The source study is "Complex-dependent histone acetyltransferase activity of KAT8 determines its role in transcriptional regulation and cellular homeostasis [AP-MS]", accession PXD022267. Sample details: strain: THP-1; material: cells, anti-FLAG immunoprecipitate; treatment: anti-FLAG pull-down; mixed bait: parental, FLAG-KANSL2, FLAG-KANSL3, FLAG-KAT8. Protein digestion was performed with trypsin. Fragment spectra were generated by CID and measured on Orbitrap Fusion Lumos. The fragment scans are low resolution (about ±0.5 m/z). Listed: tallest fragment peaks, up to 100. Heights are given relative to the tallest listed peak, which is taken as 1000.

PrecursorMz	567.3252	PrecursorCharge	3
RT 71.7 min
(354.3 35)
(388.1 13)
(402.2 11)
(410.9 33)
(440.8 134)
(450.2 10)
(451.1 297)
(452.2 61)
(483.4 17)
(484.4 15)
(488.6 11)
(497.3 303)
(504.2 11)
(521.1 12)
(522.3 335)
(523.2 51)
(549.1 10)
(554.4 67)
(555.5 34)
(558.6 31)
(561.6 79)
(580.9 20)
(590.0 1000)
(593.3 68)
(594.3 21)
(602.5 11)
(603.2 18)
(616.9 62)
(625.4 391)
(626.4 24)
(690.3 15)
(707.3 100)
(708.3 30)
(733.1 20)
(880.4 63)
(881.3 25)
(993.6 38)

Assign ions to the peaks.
{"y1 +K(+304.21)": 451.1, "y2 +A": 522.3, "y3 +A": 593.3, "y4 +N": 707.3, "y4^2+": 354.3, "y5^2+ +I": 410.9, "b5": 880.4, "b5^2+": 440.8, "b6 +I": 993.6, "b6^2+": 497.3, "b7^2+ +N": 554.4, "b8^2+ +A": 590.0, "b9^2+ +A": 625.4, "y1 M+1": 452.2, "y2 M+1": 523.2, "y3 M+1": 594.3, "y4 M+1": 708.3, "b5 M+1": 881.3}

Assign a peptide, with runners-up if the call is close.
1. (+304.21)-GNEQFINAAK(+304.21) [near certain]